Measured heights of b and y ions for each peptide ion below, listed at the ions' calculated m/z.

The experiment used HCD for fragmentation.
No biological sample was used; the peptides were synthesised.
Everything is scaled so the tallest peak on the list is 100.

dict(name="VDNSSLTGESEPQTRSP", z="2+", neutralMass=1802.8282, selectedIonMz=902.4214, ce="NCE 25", mz=np.array([116.071, 203.103, 215.103, 329.146, 359.204, 416.178, 460.251, 503.210, 588.310, 616.294, 651.320, 685.363, 694.836, 717.341, 738.352, 774.363, 795.374, 801.374, 814.405, 844.890, 852.887, 901.437, 903.405, 990.437, 1030.480, 1087.501, 1119.480, 1188.549, 1301.633, 1344.591, 1388.665, 1445.639, 1475.697]), RelativeIntensity=np.array([2, 3, 3, 7, 12, 7, 11, 6, 6, 11, 1, 100, 1, 8, 4, 3, 6, 8, 16, 23, 2, 35, 12, 4, 10, 50, 15, 47, 12, 2, 8, 1, 3]), label=["y1", "y2", "b2", "b3", "y3", "b4", "y4", "b5", "y5", "b6", "y12²⁺", "y6", "y13²⁺", "b7", "y14²⁺", "b8", "y15²⁺", "b15²⁺", "y7", "b16²⁺", "y16²⁺", "y8", "b9", "b10", "y9", "y10", "b11", "y11", "y12", "b13", "y13", "b14", "y14"])

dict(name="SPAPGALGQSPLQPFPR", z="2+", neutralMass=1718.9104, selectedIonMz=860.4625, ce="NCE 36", mz=np.array([175.119, 185.092, 256.129, 272.172, 410.203, 419.240, 481.241, 516.293, 644.352, 732.902, 757.436, 854.488, 941.520, 1069.579, 1126.600, 1239.684, 1310.722, 1367.743, 1464.796, 1535.833]), RelativeIntensity=np.array([5, 40, 17, 15, 2, 4, 6, 53, 7, 15, 3, 60, 45, 19, 100, 46, 13, 29, 48, 18]), label=["y1", "b2", "b3", "y2", "b5", "y3", "b6", "y4", "y5", "y14²⁺", "y6", "y7", "y8", "y9", "y10", "y11", "y12", "y13", "y14", "y15"])

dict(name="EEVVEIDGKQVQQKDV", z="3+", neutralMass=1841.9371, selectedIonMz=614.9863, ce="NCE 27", mz=np.array([118.086, 233.113, 259.092, 358.161, 361.208, 457.229, 489.267, 515.288, 564.283, 572.801, 586.272, 617.325, 629.344, 693.865, 716.394, 743.399, 792.933, 844.452, 857.455, 1029.569, 1144.596]), RelativeIntensity=np.array([1, 3, 37, 14, 11, 5, 6, 20, 3, 38, 1, 7, 58, 100, 4, 57, 25, 3, 2, 2, 3]), label=["y1", "y2", "b2", "b3", "y3", "b4", "y4", "y9²⁺", "b10²⁺", "y10²⁺", "b5", "y5", "y11²⁺", "y12²⁺", "y6", "y13²⁺", "y14²⁺", "y7", "y15²⁺", "y9", "y10"])

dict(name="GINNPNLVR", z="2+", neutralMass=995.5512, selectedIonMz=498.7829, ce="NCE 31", mz=np.array([171.113, 175.119, 274.187, 285.156, 299.687, 356.709, 387.271, 399.199, 413.730, 501.314, 598.367, 712.410, 723.378, 826.453]), RelativeIntensity=np.array([16, 29, 18, 10, 15, 3, 6, 5, 3, 8, 100, 27, 2, 44]), label=["b2", "y1", "y2", "b3", "y5²⁺", "y6²⁺", "y3", "b4", "y7²⁺", "y4", "y5", "y6", "b7", "y7"])

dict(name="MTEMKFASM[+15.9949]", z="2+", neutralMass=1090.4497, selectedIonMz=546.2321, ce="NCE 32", mz=np.array([166.053, 233.095, 253.085, 324.122, 362.138, 471.191, 480.712, 493.179, 599.286, 730.326, 768.342, 839.379, 859.369, 960.417]), RelativeIntensity=np.array([100, 56, 56, 8, 25, 24, 6, 6, 40, 70, 6, 5, 63, 52]), label=["y1", "b2", "y2", "y3", "b3", "y4", "y8²⁺", "b4", "y5", "y6", "b6", "b7", "y7", "y8"])

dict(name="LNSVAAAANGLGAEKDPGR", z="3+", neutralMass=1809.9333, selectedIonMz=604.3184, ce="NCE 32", mz=np.array([175.119, 228.134, 315.166, 329.193, 415.212, 444.220, 500.265, 557.286, 572.315, 592.805, 628.323, 663.842, 699.360, 701.358, 748.894, 772.395, 792.410, 829.416, 849.432, 942.500, 999.522, 1113.565, 1184.602, 1255.639, 1397.713]), RelativeIntensity=np.array([5, 23, 12, 100, 2, 5, 2, 6, 5, 9, 14, 20, 42, 4, 9, 3, 18, 19, 8, 4, 10, 8, 5, 10, 1]), label=["y1", "b2", "b3", "y3", "y8²⁺", "y4", "y10²⁺", "y11²⁺", "y5", "y12²⁺", "y13²⁺", "y14²⁺", "y15²⁺", "y6", "y16²⁺", "y7", "y17²⁺", "y8", "y18²⁺", "y9", "y10", "y11", "y12", "y13", "y15"])

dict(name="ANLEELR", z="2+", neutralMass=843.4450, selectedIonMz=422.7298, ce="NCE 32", mz=np.array([175.119, 186.087, 288.203, 299.171, 330.190, 417.246, 546.288, 659.372, 773.415]), RelativeIntensity=np.array([31, 61, 62, 4, 2, 78, 90, 100, 12]), label=["y1", "b2", "y2", "b3", "y5²⁺", "y3", "y4", "y5", "y6"])

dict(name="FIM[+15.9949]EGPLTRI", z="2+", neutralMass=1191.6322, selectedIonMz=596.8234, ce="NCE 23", mz=np.array([261.160, 288.203, 389.251, 408.195, 466.747, 523.289, 531.276, 537.238, 594.259, 599.388, 656.409, 785.452, 804.396, 932.487]), RelativeIntensity=np.array([35, 5, 15, 35, 85, 25, 20, 15, 15, 45, 50, 55, 5, 100]), label=["b2", "y2", "y3", "b3", "y8²⁺", "y9²⁺", "b9²⁺", "b4", "b5", "y5", "y6", "y7", "b7", "y8"])

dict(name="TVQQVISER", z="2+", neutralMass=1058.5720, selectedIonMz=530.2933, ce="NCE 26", mz=np.array([175.119, 201.123, 302.177, 304.162, 329.182, 391.194, 430.235, 457.241, 479.769, 504.278, 556.309, 603.346, 669.393, 731.405, 859.463, 958.532]), RelativeIntensity=np.array([7, 46, 2, 7, 23, 57, 59, 14, 6, 73, 15, 53, 3, 69, 100, 1]), label=["y1", "b2", "y5²⁺", "y2", "b3", "y3", "y7²⁺", "b4", "y8²⁺", "y4", "b5", "y5", "b6", "y6", "y7", "y8"])

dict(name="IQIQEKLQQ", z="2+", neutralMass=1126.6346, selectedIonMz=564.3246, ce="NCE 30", mz=np.array([147.076, 242.150, 275.135, 355.234, 387.211, 388.219, 443.753, 483.293, 491.290, 507.783, 516.314, 645.357, 740.430, 773.415, 853.514, 886.499, 981.573, 1014.558]), RelativeIntensity=np.array([17, 100, 5, 9, 1, 4, 3, 2, 2, 6, 11, 18, 18, 28, 5, 64, 5, 3]), label=["y1", "b2", "y2", "b3", "y6²⁺", "y3", "y7²⁺", "b4", "b8²⁺", "y8²⁺", "y4", "y5", "b6", "y6", "b7", "y7", "b8", "y8"])

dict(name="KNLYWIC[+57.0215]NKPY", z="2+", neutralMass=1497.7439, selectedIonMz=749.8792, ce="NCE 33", mz=np.array([243.145, 279.134, 356.229, 407.229, 519.293, 521.272, 681.302, 705.372, 794.387, 818.456, 978.487, 980.466, 1092.530, 1143.529, 1256.613, 1370.656]), RelativeIntensity=np.array([32, 3, 25, 100, 20, 39, 61, 17, 63, 19, 8, 71, 20, 42, 19, 19]), label=["b2", "y2", "b3", "y3", "b4", "y4", "y5", "b5", "y6", "b6", "b7", "y7", "b8", "y8", "y9", "y10"])

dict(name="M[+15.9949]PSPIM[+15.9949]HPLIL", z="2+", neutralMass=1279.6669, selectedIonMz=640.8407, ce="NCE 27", mz=np.array([132.102, 245.095, 245.186, 332.127, 413.683, 455.323, 462.209, 475.281, 518.751, 542.264, 567.323, 575.293, 592.382, 689.300, 739.417, 826.359, 852.501, 949.554, 1036.586, 1133.639, 1149.579]), RelativeIntensity=np.array([8, 69, 19, 30, 10, 30, 9, 8, 100, 4, 13, 98, 6, 4, 9, 28, 3, 49, 20, 10, 1]), label=["y1", "b2", "y2", "b3", "b7²⁺", "y4", "b8²⁺", "y8²⁺", "b9²⁺", "b5", "y10²⁺", "b10²⁺", "y5", "b6", "y6", "b7", "y7", "y8", "y9", "y10", "b10"])

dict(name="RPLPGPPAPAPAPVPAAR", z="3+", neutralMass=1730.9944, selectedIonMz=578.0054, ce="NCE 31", mz=np.array([175.119, 207.627, 261.163, 305.687, 309.690, 341.206, 358.216, 367.245, 389.732, 393.735, 414.246, 425.251, 442.261, 473.777, 477.780, 513.314, 521.319, 526.306, 561.825, 606.348, 610.367, 618.372, 681.404, 683.385, 778.457, 779.449, 786.462, 849.494, 946.547, 954.552, 1017.584, 1114.637, 1122.642]), RelativeIntensity=np.array([6, 4, 1, 27, 22, 2, 18, 6, 37, 19, 39, 2, 20, 5, 7, 4, 37, 6, 1, 2, 100, 2, 15, 1, 95, 34, 87, 11, 17, 49, 1, 1, 5]), label=["y1", "y4²⁺", "b5²⁺", "y6²⁺", "b6²⁺", "y7²⁺", "b7²⁺", "b3", "y8²⁺", "b8²⁺", "y4", "y9²⁺", "b9²⁺", "y10²⁺", "b10²⁺", "y5", "b5", "b11²⁺", "b12²⁺", "y13²⁺", "y6", "b6", "y7", "y15²⁺", "y8", "b17²⁺", "b8", "y9", "y10", "b10", "y11", "y12", "b12"])

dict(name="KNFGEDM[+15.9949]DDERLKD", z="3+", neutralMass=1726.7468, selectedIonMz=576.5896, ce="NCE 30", mz=np.array([134.045, 243.145, 262.140, 266.166, 330.687, 346.156, 375.224, 388.201, 390.214, 419.674, 445.714, 477.187, 519.232, 531.325, 576.278, 641.267, 660.367, 669.778, 677.272, 691.305, 733.814, 743.312, 775.394, 797.862, 800.333, 890.421, 953.367, 1037.457, 1068.394, 1152.484, 1338.548]), RelativeIntensity=np.array([26, 19, 15, 13, 60, 11, 9, 30, 17, 4, 6, 4, 30, 15, 28, 13, 28, 66, 17, 60, 28, 85, 28, 17, 100, 30, 6, 9, 11, 11, 9]), label=["y1", "b2", "y2", "y4²⁺", "y5²⁺", "b6²⁺", "y3", "y6²⁺", "b3", "b7²⁺", "y7²⁺", "b8²⁺", "y8²⁺", "y4", "b5", "y10²⁺", "y5", "y11²⁺", "b11²⁺", "b6", "b12²⁺", "y12²⁺", "y6", "b13²⁺", "y13²⁺", "y7", "b8", "y8", "b9", "y9", "y11"])